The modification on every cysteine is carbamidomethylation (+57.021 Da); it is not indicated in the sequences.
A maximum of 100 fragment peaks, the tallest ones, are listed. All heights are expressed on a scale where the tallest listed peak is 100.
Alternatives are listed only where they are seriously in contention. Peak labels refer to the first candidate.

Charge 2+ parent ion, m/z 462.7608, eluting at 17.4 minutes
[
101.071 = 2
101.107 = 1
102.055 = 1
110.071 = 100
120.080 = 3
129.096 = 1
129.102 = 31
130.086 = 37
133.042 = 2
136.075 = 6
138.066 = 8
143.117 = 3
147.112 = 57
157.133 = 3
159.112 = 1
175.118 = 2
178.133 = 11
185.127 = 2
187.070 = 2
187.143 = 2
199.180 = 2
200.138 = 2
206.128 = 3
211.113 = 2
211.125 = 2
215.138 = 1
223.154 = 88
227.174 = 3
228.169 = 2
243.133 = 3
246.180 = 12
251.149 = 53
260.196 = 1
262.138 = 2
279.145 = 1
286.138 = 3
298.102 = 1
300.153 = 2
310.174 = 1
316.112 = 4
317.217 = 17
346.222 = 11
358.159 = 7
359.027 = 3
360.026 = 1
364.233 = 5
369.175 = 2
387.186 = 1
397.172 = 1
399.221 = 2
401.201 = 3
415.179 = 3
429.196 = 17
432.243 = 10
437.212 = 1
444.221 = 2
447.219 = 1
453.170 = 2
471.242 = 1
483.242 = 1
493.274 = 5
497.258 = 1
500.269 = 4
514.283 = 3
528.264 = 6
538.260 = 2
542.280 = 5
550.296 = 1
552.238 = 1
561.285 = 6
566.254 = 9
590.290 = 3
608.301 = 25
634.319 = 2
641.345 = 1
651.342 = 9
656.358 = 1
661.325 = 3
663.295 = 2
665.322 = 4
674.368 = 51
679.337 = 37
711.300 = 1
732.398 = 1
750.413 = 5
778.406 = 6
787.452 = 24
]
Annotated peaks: y1 +K = 147.112; y2 +V = 246.180; y3 +A = 317.217; y4 +D = 432.243; y5 +E = 561.285; y6 +L = 674.368; y7 +I = 787.452; b2 +HI = 251.149; b3 +L = 364.233; b4 +E = 493.274; b5 +D = 608.301; b6 +A = 679.337; b7 +V = 778.406; y1-H2O = 129.102; y1-NH3 = 130.086; y2-H2O = 228.169; y6-H2O = 656.358; b3-H2O = 346.222; b5-H2O = 590.290; b6-H2O = 661.325; a2 = 223.154; a6 = 651.342; a7 = 750.413; internal DA = 187.070; internal IL-CO = 199.180; internal LE-CO = 215.138; internal IL = 227.174; internal LE = 243.133; internal DAV = 286.138; internal EDA-H2O = 298.102; internal EDA = 316.112; internal LED = 358.159; internal EDAV = 415.179; internal LEDA = 429.196; internal ILED = 471.242; immonium K = 101.107; immonium E = 102.055; immonium H = 110.071
Proposed sequence: HILEDAVK - confident
Modified residues: none | Chemical formula: C41H69N11O13 | Monoisotopic mass: 923.5076 Da | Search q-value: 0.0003 | From protein: Transaldolase (LOC116300238, A0A6P8IA19) | Position in protein: 50-57 | Order not fixed by the main ion series: none

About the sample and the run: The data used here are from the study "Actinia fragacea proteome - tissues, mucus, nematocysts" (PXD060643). Sample species: Actinia fragacea. The protease used was trypsin. These spectra were measured on Q Exactive HF.